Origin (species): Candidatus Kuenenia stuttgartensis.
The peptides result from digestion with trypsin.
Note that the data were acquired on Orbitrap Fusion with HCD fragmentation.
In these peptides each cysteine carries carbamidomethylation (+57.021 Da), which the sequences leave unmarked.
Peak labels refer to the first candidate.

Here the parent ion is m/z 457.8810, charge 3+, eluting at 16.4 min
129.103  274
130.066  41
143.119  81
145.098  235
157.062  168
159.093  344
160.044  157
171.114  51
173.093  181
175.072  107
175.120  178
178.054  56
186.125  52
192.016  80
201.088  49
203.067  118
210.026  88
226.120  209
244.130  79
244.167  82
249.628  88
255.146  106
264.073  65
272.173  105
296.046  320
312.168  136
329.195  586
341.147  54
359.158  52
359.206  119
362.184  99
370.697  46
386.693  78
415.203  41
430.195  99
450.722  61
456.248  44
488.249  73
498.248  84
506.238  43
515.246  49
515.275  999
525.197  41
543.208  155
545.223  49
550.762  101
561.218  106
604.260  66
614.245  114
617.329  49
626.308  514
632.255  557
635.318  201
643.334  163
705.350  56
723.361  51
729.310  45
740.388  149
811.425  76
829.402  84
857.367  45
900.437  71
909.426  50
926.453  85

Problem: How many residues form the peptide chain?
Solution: Number of residues: 12.

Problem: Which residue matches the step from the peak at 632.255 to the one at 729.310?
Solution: The gap comes to 97.055. The residue that fits is proline (P), residue mass 97.053.

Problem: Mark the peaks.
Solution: 159.093 = imm. W | 175.072 = a2 | 175.120 = y1 | 203.067 = b2 | 226.120 = PQ internal | 244.130 = DK internal | 249.628 = y4-NH3++ | 255.146 = y2-NH3 | 272.173 = y2 | 312.168 = y3-NH3 | 329.195 = y3 | 359.158 = DDK internal | 362.184 = y6-NH3++ | 370.697 = y6++ | 430.195 = DKDA internal | 498.248 = y4-NH3 | 515.275 = y4 | 543.208 = b5-H2O | 561.218 = b5 | 604.260 = a6 | 614.245 = b6-H2O | 626.308 = y5-NH3 | 632.255 = b6 | 643.334 = y5 | 723.361 = y6-NH3 | 729.310 = b7 | 740.388 = y6 | 811.425 = y7 | 857.367 = b8 | 909.426 = y8-NH3 | 926.453 = y8

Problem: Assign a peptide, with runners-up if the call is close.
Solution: SDDKDAPQWGPR (99%)

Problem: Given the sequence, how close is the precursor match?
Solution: The m/z should be 457.8811 in theory, so the error is -0.2 ppm.

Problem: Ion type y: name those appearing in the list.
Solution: y1, y2, y3, y4, y5, y6, y7 and y8.

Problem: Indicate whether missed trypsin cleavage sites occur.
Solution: Count: 1. Location: after K4.

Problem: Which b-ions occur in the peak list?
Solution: b2, b5, b6, b7 and b8.